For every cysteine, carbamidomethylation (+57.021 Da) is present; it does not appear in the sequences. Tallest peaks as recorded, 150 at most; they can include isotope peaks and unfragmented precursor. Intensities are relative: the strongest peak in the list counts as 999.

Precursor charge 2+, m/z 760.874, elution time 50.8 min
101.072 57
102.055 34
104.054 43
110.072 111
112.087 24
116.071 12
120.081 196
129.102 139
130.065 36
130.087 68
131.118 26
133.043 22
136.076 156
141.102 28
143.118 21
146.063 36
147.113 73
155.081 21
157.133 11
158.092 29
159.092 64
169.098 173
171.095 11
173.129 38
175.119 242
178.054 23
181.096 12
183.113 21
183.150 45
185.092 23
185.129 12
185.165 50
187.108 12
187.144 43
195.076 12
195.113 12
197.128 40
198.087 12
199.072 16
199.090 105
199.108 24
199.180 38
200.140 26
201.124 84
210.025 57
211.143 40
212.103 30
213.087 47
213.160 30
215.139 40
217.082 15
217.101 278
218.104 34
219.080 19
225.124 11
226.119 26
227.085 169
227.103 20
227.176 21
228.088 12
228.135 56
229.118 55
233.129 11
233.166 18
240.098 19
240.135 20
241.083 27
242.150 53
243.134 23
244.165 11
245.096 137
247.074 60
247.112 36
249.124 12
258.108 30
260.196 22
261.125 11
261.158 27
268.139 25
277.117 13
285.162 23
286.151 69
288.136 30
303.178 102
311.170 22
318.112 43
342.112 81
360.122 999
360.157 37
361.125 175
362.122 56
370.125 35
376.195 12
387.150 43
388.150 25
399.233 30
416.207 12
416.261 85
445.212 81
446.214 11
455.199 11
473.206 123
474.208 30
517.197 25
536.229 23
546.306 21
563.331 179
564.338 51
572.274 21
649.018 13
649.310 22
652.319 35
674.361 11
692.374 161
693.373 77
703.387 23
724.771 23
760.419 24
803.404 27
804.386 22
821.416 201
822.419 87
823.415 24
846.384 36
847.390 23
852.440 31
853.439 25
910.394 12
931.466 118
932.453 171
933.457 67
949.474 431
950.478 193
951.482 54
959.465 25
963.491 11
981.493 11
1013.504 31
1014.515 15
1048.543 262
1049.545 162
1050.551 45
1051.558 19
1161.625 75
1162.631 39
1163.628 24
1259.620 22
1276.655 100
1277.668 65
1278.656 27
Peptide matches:
* (+42.01)-AMDLVQEEFLQR 0.99
Mods: acetylation on the N-terminus | Elemental formula: C66H105N17O22S | Monoisotopic mass: 1519.7341 Da | Protein: MYG1 exonuclease (MYG1, Q9HB07) | Position in protein: 220-231 | Taxon: Homo sapiens | Residues whose order the peaks leave open: A1-M2
Matched peaks: 101.072 Imm-Q; 102.055 Imm-E; 104.054 Imm-M; 112.087 Imm-R-NH3; 120.081 Imm-F; 158.092 y1-NH3; 175.119 y1; 185.165 internal-LV-CO; 200.140 internal-VQ-CO; 201.124 internal-DL-CO; 213.160 internal-LV; 217.101 a2; 218.104 a2 13C; 219.080 internal-MD-CO; 227.085 b2-H2O; 228.088 b2-H2O 13C; 228.135 internal-VQ; 229.118 internal-DL; 233.166 internal-FL-CO; 240.098 internal-QE-H2O; 242.150 internal-LQ; 245.096 b2; 247.074 internal-MD; 249.124 internal-EF-CO; 258.108 internal-QE; 261.158 internal-FL; 277.117 internal-EF; 286.151 y2-NH3; 303.178 y2; 342.112 b3-H2O; 360.122 b3; 360.157 internal-MDL; 361.125 b3 13C; 387.150 internal-QEE; 399.233 y3-NH3; 416.261 y3; 445.212 a4; 446.214 a4 13C; 455.199 b4-H2O; 473.206 b4; 474.208 b4 13C; 546.306 y4-NH3; 563.331 y4; 564.338 y4 13C; 572.274 b5; 674.361 y5-H2O; 692.374 y5; 693.373 y5 13C; 803.404 y6-H2O; 804.386 y6-NH3; 821.416 y6; 822.419 y6 13C; 823.415 y6 13C2; 931.466 y7-H2O; 932.453 y7-NH3; 933.457 y7-NH3 13C; 949.474 y7; 950.478 y7 13C; 951.482 y7 13C2; 1048.543 y8; 1049.545 y8 13C; 1050.551 y8 13C2; 1051.558 y8 13C3; 1161.625 y9; 1162.631 y9 13C; 1163.628 y9 13C2; 1259.620 y10-NH3; 1276.655 y10; 1277.668 y10 13C

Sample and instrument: This sample is of Homo sapiens origin. Proteins were proteolysed with trypsin. Acquired with HCD fragmentation.